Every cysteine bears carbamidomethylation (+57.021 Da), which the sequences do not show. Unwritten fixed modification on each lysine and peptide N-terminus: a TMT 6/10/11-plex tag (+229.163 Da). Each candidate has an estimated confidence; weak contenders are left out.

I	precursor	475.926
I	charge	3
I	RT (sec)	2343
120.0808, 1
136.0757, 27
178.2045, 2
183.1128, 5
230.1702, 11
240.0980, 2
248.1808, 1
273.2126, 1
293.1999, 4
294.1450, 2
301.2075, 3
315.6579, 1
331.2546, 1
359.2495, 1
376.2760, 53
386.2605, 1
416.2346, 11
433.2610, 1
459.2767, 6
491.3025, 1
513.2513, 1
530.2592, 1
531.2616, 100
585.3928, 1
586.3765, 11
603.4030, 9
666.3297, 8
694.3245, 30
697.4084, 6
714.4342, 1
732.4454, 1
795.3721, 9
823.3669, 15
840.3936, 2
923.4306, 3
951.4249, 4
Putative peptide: ADDYEQVK, 99%
Calculated monoisotopic mass: 1424.7553 Da
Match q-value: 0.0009
Protein match: V-type proton ATPase subunit d 1 (Atp6v0d1, P51863)
Taxon: Mus musculus
Measured neutral mass: 1424.756 Da
Order taken from the database: none
Interpreted peaks:
- y1+, 376.2760
- y3+, 603.4030
- y4+, 732.4454
- b1+, 301.2075
- b2+, 416.2346
- b3+, 531.2616
- b4+, 694.3245
- b5+, 823.3669
- b6+, 951.4249
- y1-NH3+, 359.2495
- y3-H2O+, 585.3928
- y3-NH3+, 586.3765
- y4-H2O+, 714.4342
- b3-H2O+, 513.2513
- a1+, 273.2126
- a4+, 666.3297
- a5+, 795.3721
- a6+, 923.4306
- Imm-Y, 136.0757
- intact tag, 230.1702

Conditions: Sample from Mus musculus. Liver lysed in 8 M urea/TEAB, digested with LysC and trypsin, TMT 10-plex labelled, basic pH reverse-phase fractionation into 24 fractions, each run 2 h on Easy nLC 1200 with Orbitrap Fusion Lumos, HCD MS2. For digestion, trypsin was used. Instrument: Orbitrap Fusion Lumos (fragmentation by HCD).